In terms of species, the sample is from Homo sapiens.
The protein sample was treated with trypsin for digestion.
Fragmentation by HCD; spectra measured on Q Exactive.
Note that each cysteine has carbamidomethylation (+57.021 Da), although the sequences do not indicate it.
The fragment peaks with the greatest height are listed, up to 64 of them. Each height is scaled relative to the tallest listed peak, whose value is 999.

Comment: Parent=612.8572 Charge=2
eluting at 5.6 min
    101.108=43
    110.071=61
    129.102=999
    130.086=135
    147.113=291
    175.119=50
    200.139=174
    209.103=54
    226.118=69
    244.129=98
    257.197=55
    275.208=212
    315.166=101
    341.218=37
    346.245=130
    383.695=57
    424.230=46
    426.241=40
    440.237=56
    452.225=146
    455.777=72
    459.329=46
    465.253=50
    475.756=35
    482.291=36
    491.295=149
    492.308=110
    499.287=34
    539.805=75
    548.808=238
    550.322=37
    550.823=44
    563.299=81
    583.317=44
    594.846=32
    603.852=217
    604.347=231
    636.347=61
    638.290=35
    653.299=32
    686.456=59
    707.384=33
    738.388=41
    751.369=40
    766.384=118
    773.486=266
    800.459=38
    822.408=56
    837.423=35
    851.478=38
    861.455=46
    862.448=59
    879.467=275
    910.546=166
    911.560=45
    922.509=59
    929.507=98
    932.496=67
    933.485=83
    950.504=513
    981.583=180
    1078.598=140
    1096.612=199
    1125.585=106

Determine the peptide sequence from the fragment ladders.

Precursor neutral mass is 1223.700 Da (m/z 612.8572, charge state 2+).

y series, C-terminal residue first, counted from water plus a proton (19.018):
y1 147.113: +128.095 = K
y2 275.208: +128.095 = K
y3 346.245: +71.037 = A
y4 459.329: +113.084 = L/I
y6 686.456: +227.127 = possibly A + R, or L/I + N, or Q + V
y7 773.486: +87.030 = S
y8 910.546: +137.060 = H
y9 981.583: +71.037 = A
y10 1096.612: +115.029 = D
From the end of the y ladder to the whole peptide (MH+): 128.10 = K

The b ladder begins at 1.007 (a proton) and is read from the N-terminus:
b2 244.129: +243.122 = possibly D + K, or R + S
b3 315.166: +71.037 = A
b4 452.225: +137.059 = H
b6 653.299: +201.074 = possibly N + S
b7 766.384: +113.085 = L/I
b8 879.467: +113.083 = L/I
b9 950.504: +71.037 = A
b10 1078.598: +128.094 = K
What is left from the last b ion to MH+ less water: 128.10 = K

Across the two ladders, b 653.299 to the complement of y 686.456: 114.04 = N

The peptide that matches is KDAHSNLLAKK, with a calculated mass of 1223.699 Da. The mass differences alone cannot distinguish L from I.

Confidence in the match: confident
Identified fragments:
101.108 → a1
110.071 → immonium H
129.102 → y1-H2O
130.086 → y1-NH3
147.113 → y1
200.139 → int. AK
209.103 → int. AH
226.118 → b2-H2O
244.129 → b2
257.197 → y2-H2O
275.208 → y2
315.166 → b3
341.218 → int. NLL
346.245 → y3
383.695 → b7^2
424.230 → a4
440.237 → b8^2
452.225 → b4
455.777 → y8^2
459.329 → y4
475.756 → b9^2
482.291 → y9-H2O^2
491.295 → y9^2
539.805 → b10^2
548.808 → y10^2
603.852 → precursor-H2O^2
604.347 → precursor-NH3^2
653.299 → b6
686.456 → y6
738.388 → a7
766.384 → b7
773.486 → y7
851.478 → a8
861.455 → b8-H2O
862.448 → b8-NH3
879.467 → b8
910.546 → y8
922.509 → a9
932.496 → b9-H2O
933.485 → b9-NH3
950.504 → b9
981.583 → y9
1078.598 → b10
1096.612 → y10